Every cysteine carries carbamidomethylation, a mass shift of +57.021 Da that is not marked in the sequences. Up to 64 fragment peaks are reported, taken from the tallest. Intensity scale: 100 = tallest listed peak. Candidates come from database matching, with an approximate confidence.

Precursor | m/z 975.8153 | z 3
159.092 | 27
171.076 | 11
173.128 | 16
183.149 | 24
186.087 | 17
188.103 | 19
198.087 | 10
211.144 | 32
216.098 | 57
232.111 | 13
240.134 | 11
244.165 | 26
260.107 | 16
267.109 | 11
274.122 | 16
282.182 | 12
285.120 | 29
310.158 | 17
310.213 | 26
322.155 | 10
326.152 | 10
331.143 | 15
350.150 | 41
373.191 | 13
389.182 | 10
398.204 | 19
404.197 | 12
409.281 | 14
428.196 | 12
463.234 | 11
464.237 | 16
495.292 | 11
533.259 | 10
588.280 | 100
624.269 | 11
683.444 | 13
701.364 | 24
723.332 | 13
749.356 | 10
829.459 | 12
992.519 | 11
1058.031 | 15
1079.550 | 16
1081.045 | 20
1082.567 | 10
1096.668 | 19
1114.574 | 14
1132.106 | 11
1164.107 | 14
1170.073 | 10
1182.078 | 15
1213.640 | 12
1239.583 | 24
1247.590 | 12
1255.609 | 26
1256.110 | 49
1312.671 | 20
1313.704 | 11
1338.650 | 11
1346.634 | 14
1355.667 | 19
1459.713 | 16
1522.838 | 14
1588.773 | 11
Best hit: NTSIFSDYRYVLQVCSYKIPSCPK, 0.99
Formula: C131H201N33O39S2 | Monoisotopic mass: 2924.4201 Da | Intensity explained: 52% | Protein: Ribosomal L1 domain-containing protein CG13096 (CG13096, Q9VLK2) | Protein positions: 294-317 | Protein's organism: Drosophila melanogaster | Residues whose order the peaks leave open: N1-T2, S3-I4, S6-D7, Y8-V11, P20-S21, P23-K24
Labelled peaks: 588.280 (y5); 216.098 (b2); 1256.110 (y20^2+ M+1); 211.144 (int IP); 285.120 (b3-H2O); 244.165 (y2); 1255.609 (y20^2+); 701.364 (y6); 183.149 (int IP-CO); 1239.583 (y10); 1081.045 (y17^2+); 188.103 (a2); 1355.667 (y22^2+); 398.204 (b4-H2O); 260.107 (int VC); 1079.550 (y9); 1459.713 (b12); 1182.078 (y19^2+); 1346.634 (b11); 232.111 (int VC-CO); 829.459 (y7); 404.197 (y3); 1338.650 (y11); 992.519 (y8); 198.087 (b2-H2O)

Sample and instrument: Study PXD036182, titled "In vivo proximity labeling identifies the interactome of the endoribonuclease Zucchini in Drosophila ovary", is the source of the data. Sample species: Drosophila melanogaster. Recorded for this sample: material: ovary; genotype: transgenic Zucchini-TurboID; treatment: bait: Zucchini-TurboID; extract: streptavidin-enriched biotinylated peptides. The proteins were cleaved with trypsin. MS2 spectra: HCD, acquired on Orbitrap Eclipse.